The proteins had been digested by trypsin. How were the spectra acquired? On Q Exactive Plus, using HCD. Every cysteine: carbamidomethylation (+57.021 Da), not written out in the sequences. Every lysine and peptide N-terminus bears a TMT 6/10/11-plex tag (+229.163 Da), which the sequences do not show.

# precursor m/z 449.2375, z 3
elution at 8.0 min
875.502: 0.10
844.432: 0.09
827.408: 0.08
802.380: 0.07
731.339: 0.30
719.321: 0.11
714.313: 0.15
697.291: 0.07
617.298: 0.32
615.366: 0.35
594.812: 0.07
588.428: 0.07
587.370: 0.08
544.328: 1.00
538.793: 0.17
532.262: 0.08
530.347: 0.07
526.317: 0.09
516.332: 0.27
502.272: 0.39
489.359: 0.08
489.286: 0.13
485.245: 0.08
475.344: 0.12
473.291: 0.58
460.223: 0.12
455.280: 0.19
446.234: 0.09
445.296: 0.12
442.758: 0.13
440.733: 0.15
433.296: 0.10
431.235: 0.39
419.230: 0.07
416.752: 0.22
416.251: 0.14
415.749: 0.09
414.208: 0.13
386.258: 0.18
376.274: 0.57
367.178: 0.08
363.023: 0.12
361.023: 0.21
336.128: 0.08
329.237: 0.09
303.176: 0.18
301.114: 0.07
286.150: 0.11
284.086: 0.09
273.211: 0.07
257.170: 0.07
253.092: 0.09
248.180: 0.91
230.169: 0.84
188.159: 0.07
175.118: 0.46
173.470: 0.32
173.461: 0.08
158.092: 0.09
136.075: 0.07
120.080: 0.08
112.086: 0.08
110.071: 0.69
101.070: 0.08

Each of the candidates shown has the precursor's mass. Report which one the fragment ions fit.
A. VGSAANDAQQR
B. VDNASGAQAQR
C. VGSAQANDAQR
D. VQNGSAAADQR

Option A. b and y ions matched: 13 for A, 5 for B, 7 for C and 3 for D.

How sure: almost certain, 99%
Explained peaks: 101.070: immonium Q | 112.086: immonium R-NH3 | 158.092: y1-NH3 | 175.118: y1 | 230.169: tag ion | 286.150: y2-NH3 | 301.114: int AND | 303.176: y2 | 329.237: b1 | 386.258: b2 | 414.208: y3-NH3 | 431.235: y3 | 445.296: a3 | 455.280: b3-H2O | 473.291: b3 | 485.245: y4-NH3 | 502.272: y4 | 516.332: a4 | 526.317: b4-H2O | 544.328: b4 | 587.370: a5 | 615.366: b5 | 617.298: y5 | 714.313: y6-NH3 | 731.339: y6 | 802.380: y7 | 827.408: b7-NH3 | 844.432: b7